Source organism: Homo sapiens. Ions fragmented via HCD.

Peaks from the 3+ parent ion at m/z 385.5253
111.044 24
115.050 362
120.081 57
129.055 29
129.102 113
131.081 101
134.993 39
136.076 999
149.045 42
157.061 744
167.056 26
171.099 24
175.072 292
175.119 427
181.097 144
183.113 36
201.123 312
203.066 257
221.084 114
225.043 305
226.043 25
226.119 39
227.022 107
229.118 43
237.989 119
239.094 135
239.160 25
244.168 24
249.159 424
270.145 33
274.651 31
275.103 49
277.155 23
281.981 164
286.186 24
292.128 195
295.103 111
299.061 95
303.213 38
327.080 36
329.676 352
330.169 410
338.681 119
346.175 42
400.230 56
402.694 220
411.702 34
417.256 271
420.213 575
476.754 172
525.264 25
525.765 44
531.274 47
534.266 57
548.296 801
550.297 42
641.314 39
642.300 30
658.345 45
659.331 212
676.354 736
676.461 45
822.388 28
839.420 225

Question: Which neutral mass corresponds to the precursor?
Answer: The expression (m/z − 1.00728) × 3 evaluates to 1153.554 Da.

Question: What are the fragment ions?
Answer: y1 +R = 175.119 | y2 +K = 303.213 | y3 +N = 417.256 | y4 +M = 548.296 | y4 2+ = 274.651 | y5 +Q = 676.354 | y5 2+ = 338.681 | y6 +Y = 839.420 | y6 2+ = 420.213 | y7 2+ +L = 476.754 | y8 2+ +D = 534.266 | b2 +SD = 203.066 | y2-NH3 = 286.186 | y3-NH3 = 400.230 | y4-NH3 = 531.274 | y5-NH3 = 659.331 | y5-NH3 2+ = 330.169 | y6-NH3 = 822.388 | y6-NH3 2+ = 411.702 | y8-H2O 2+ = 525.264 | a2 = 175.072 | DL-CO internal = 201.123 | DL internal = 229.118 | LY-CO internal = 249.159 | LY internal = 277.155 | YQ internal = 292.128 | immonium Y = 136.076

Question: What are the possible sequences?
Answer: SDLYQMNKR
Est. probability: 99%

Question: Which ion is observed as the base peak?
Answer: The identity of the m/z 136.076 peak is immonium Y: the immonium ion of tyrosine.

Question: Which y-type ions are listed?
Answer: y1, y2, y3, y4, y5, y6, y7 and y8.

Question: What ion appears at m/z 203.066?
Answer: m/z 203.066 represents b2, namely the first 2 residues (SD), charge 1+.